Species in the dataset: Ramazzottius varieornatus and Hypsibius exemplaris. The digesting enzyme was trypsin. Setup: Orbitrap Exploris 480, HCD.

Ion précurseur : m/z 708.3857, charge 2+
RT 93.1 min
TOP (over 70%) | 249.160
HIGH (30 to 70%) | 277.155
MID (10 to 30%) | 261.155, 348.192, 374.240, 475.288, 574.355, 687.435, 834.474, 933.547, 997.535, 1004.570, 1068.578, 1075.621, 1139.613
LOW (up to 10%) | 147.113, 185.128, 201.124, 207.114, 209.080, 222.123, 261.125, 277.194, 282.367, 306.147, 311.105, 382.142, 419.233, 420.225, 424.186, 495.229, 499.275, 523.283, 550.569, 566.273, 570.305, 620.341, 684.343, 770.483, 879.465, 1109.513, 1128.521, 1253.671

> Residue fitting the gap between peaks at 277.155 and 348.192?
Taking the difference yields 71.037, in agreement with alanine (A), residue mass 71.037.

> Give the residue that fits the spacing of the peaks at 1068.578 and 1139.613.
They sit 71.035 apart, and that matches alanine (A) (residue mass 71.037).

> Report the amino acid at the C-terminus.
That is lysine (K).

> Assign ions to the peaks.
| m/z | ion |
|---|---|
| 147.113 | y1 +K |
| 261.155 | y3 +GG |
| 374.240 | y4 +L |
| 475.288 | y5 +T |
| 574.355 | y6 +V |
| 687.435 | y7 +L |
| 834.474 | y8 +M(+15.99) |
| 997.535 | y9 +Y |
| 499.275 | y9^2+ |
| 1068.578 | y10 +A |
| 1139.613 | y11 +A |
| 570.305 | y11^2+ |
| 277.155 | b2 +YL |
| 348.192 | b3 +A |
| 419.233 | b4 +A |
| 933.547 | y9-CH4SO |
| 1075.621 | y11-CH4SO |
| 249.160 | a2 |
| 185.128 | int. LA |
| 201.124 | int. VT |
| 261.125 | int. M(+15.99)L |
| 306.147 | int. AAY |
| 311.105 | int. YM(+15.99) |
| 382.142 | int. AYM(+15.99) |
| 495.229 | int. AYM(+15.99)L |

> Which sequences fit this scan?
YLAAYM(+15.99)LVTLGGK
Confidence: firm

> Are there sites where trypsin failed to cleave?
No missed cleavages.

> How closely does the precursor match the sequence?
Theoretical m/z 708.3838; mass error +2.7 ppm.